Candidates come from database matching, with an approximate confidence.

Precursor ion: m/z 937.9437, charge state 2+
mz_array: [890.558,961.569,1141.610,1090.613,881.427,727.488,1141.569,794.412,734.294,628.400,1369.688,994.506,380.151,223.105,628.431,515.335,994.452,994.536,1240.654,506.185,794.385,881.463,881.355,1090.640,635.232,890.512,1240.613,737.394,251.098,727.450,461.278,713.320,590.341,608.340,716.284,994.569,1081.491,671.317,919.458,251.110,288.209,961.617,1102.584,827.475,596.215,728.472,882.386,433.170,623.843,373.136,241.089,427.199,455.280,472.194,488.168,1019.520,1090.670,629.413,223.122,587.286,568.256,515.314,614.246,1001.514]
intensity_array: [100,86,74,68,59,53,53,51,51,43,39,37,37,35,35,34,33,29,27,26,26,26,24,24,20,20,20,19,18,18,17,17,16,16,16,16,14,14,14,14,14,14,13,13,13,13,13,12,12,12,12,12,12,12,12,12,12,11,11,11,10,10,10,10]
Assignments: y4+ (461.278), y5+ +F (608.340), y6+ +E (737.394), y7+ +G (794.412), y8+ +S (881.427), y9+ +L (994.506), y10+ +F (1141.569), y11+ +V (1240.654), y12+ +E (1369.688), b5+ (506.185), b6+ +E (635.232), b7+ +V (734.294), b8+ +F (881.355), b9+ +L (994.452), b10+ +S (1081.491), y5-H2O+ (590.341), b5-H2O+ (488.168), b7-H2O+ (716.284), int GGEE (373.136)
Sequence: FDGGEEVFLSGEFNSLK, secure
PTMs: none
Calculated monoisotopic mass: 1873.8734 Da
Matched intensity: 33%
Bond coverage: 9 of 16
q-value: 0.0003
Species: Mus musculus
Precursor neutral mass: 1873.873 Da

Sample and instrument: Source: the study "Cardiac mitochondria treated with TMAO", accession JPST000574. The sample originates from Mus musculus. Experimental condition: run type: fraction series; material: cardiac mitochondria; extract: SDS-PAGE in-gel tryptic digest. Enzyme used for proteolysis: trypsin. Measured on TripleTOF 5600.